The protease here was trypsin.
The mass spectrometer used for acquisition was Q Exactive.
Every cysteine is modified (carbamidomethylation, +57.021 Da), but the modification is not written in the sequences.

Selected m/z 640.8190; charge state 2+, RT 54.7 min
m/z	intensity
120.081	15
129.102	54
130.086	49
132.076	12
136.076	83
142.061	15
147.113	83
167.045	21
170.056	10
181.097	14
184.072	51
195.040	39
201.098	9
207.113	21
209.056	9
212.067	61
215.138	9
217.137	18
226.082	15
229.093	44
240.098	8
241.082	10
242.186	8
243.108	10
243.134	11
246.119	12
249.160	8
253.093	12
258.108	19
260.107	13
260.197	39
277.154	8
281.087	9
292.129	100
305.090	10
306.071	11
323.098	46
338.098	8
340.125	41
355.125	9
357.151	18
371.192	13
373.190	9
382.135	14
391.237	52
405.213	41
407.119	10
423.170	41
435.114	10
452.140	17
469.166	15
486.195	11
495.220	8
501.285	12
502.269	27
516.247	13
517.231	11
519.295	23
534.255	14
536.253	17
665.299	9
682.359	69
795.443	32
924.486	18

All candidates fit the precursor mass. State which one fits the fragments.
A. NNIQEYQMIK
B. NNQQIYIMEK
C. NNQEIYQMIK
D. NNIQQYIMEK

C (NNQEIYQMIK).

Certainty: 0.99
What each peak is: 129.102 is y1-H2O, 130.086 is y1-NH3, 136.076 is immonium Y, 147.113 is y1, 201.098 is a2, 212.067 is b2-NH3, 215.138 is int(EI-CO), 229.093 is b2, 240.098 is int(QE-H2O), 242.186 is y2-H2O, 243.108 is int(NQ), 243.134 is int(EI), 249.160 is int(IY-CO), 258.108 is int(QE), 260.107 is int(QM), 260.197 is y2, 277.154 is int(IY), 292.129 is int(YQ), 340.125 is b3-NH3, 357.151 is b3, 371.192 is int(QEI), 373.190 is int(QMI), 391.237 is y3, 405.213 is int(IYQ), 423.170 is int(YQM), 469.166 is b4-NH3, 486.195 is b4, 501.285 is y4-H2O, 502.269 is y4-NH3, 519.295 is y4, 534.255 is int(QEIY), 536.253 is int(IYQM), 682.359 is y5, 795.443 is y6, 924.486 is y7